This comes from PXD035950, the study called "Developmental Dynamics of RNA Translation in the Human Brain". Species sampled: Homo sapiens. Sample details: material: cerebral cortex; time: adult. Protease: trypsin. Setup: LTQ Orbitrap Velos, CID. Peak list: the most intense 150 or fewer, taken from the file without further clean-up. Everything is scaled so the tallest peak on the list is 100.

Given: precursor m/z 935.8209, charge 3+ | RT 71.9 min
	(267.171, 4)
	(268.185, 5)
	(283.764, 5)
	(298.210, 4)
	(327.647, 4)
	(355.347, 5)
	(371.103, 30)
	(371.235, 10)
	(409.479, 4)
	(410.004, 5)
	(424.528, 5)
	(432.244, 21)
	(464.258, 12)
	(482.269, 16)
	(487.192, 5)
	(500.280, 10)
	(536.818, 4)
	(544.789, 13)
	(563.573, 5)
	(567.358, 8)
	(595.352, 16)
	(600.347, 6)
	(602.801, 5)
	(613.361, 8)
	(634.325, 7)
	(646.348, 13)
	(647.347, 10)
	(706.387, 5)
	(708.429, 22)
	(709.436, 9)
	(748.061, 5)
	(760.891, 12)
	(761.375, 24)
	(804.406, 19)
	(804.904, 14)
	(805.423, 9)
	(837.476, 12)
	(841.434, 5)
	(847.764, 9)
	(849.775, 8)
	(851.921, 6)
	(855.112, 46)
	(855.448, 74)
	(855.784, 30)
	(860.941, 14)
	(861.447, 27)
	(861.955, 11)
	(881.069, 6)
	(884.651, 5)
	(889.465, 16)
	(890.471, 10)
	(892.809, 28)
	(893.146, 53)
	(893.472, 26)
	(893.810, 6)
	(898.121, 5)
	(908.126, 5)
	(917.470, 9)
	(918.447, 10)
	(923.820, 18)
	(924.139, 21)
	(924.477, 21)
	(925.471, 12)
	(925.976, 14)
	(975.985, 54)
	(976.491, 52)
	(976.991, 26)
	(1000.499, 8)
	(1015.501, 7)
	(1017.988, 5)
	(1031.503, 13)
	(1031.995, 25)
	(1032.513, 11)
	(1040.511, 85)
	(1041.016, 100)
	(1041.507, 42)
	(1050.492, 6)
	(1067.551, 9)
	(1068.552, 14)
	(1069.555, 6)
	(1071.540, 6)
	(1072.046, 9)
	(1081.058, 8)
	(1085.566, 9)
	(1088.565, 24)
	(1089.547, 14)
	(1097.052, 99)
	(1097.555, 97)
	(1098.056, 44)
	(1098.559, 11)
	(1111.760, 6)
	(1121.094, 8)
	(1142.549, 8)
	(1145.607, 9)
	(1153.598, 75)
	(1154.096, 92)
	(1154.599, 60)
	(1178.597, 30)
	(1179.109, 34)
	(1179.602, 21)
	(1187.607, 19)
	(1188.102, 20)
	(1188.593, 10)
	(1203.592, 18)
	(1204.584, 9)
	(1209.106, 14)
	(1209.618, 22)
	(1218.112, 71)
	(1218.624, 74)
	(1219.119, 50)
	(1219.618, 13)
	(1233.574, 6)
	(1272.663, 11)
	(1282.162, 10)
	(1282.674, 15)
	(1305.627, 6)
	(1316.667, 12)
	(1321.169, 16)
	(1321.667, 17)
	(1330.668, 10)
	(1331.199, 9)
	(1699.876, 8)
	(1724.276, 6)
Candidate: ELKELLQ(deam)TELSGFLDAQKDVDAVDK
Confidence: near certain
Competing matches: none close
Modifications: deamidation on Q7; Molecular formula: C123H201N29O45; Theoretical neutral mass: 2804.4331 Da; Share of listed intensity explained: 79%; Bonds covered: 18 of 24; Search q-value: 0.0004; Protein: Protein S100-A1 (S100A1, P23297); Residues: 33-57
Ion assignments:
371.235 b3
432.244 y4
482.269 b4-H2O
500.280 b4
544.789 y10++
595.352 b5-H2O
613.361 b5
646.348 y6
647.347 y6 iso1
708.429 b6-H2O
709.436 b6-H2O iso1
760.891 y14++
761.375 y7
804.406 y15++
804.904 y15++ iso1
837.476 b7-H2O
851.921 y16-H2O++
855.112 y23+++
855.448 y23+++ iso1
855.784 y23+++ iso2
860.941 y16++
861.447 y16++ iso1
861.955 y16++ iso2
889.465 y8
890.471 y8 iso1
892.809 y24+++
893.146 y24+++ iso1
975.985 y18++
976.491 y18++ iso1
976.991 y18++ iso2
1000.499 y9-NH3
1031.503 y19-H2O++
1031.995 y19-NH3++
1040.511 y19++
1041.016 y19++ iso1
1067.551 b9-H2O
1068.552 b9-NH3
1069.555 b9-NH3 iso1
1071.540 y10-NH3
1085.566 b9
1088.565 y10
1097.052 y20++
1097.555 y20++ iso1
1098.056 y20++ iso2
1098.559 y20++ iso3
1121.094 b20-H2O++
1153.598 y21++
1154.096 y21++ iso1
1154.599 y21++ iso2
1178.597 b21-H2O++
1179.109 b21-H2O++ iso1
1179.602 b21-H2O++ iso2
1187.607 b21++
1188.102 b21++ iso1
1203.592 y11
1209.106 y22-H2O++
1209.618 y22-NH3++
1218.112 y22++
1218.624 y22++ iso1
1219.119 y22++ iso2
1219.618 y22++ iso3
1272.663 b23++
1282.162 y23++
1282.674 y23++ iso1
1316.667 y12
1321.169 b24-H2O++
1321.667 b24-H2O++ iso1
1699.876 b15-H2O